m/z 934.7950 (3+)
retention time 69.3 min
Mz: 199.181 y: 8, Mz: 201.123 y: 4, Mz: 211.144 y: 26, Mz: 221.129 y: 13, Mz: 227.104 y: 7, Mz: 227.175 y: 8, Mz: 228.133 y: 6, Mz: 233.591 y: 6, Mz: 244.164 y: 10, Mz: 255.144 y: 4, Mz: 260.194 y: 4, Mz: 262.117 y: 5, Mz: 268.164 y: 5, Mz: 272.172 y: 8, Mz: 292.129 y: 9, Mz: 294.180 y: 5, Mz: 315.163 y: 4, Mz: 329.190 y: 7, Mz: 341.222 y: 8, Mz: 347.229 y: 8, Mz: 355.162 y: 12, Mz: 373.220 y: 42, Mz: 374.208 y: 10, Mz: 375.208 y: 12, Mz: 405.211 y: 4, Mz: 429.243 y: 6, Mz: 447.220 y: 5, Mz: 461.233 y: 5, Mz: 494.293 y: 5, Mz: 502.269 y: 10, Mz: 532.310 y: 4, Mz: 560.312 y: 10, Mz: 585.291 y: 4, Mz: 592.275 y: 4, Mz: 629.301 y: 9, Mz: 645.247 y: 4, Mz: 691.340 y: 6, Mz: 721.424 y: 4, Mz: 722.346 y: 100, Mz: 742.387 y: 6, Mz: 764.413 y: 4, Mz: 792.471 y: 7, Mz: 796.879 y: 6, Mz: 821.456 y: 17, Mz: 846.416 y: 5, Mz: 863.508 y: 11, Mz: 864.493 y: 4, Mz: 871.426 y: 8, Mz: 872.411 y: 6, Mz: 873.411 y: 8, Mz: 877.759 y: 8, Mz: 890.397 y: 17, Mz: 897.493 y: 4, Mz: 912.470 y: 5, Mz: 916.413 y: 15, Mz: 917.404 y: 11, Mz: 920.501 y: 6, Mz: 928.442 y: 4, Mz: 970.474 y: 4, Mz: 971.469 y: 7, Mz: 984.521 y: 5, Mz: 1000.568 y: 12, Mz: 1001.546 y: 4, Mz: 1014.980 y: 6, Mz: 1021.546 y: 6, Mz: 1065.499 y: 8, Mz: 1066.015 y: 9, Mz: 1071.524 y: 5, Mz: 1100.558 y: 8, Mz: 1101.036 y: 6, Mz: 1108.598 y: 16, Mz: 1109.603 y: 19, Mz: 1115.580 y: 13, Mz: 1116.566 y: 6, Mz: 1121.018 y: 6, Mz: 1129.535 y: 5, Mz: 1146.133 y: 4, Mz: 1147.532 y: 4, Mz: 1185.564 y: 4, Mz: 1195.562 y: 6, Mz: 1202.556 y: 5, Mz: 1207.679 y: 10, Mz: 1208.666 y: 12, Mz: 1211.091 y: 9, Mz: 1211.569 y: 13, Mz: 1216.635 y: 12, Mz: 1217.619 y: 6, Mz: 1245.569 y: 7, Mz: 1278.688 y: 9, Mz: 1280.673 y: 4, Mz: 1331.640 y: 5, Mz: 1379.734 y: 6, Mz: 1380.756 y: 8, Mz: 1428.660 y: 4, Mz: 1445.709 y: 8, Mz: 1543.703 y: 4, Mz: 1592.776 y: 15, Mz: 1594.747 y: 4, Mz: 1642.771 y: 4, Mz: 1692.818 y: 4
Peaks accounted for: 260.194 y2 +LK, 347.229 y3 +S, 494.293 y4 +F, 721.424 y6 +NL, 792.471 y7 +A, 863.508 y8 +A, 1000.568 y9 +H, 1115.580 y10 +D, 1216.635 y11 +T, 1331.640 y12 +D, 1445.709 y13 +N, 1592.776 y14 +F, 796.879 y14 2+, 846.416 y15 2+ +V, 971.469 y17 2+ +SY, 1014.980 y18 2+ +S, 1065.499 y19 2+ +T, 1129.535 y20 2+ +Q, 1211.091 y21 2+ +Y, 877.759 y23 3+ +PI, 268.164 b3 +AVP, 1428.660 y13-NH3, 1121.018 y20-NH3 2+, 1202.556 y21-NH3 2+, 928.442 p-H2O 3+
Proposed sequence: AVPIYQTSSYVFNDTDHAANLFSLK selected as M+1, probable, 90%
Modifications: none; Chemical formula: C128H189N31O40; Calculated mass: 2800.3708 Da; Intensity explained: 21%; Observed mass: 2801.363 Da (M+1 peak); Order taken from the database: A1-V2, S9-Y10, N20-L21, L24-K25

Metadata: The origin of the sample is Maribacter sp. MAR_2009_72. The proteins had been digested by trypsin. Note that the data were acquired on Q Exactive HF with HCD fragmentation.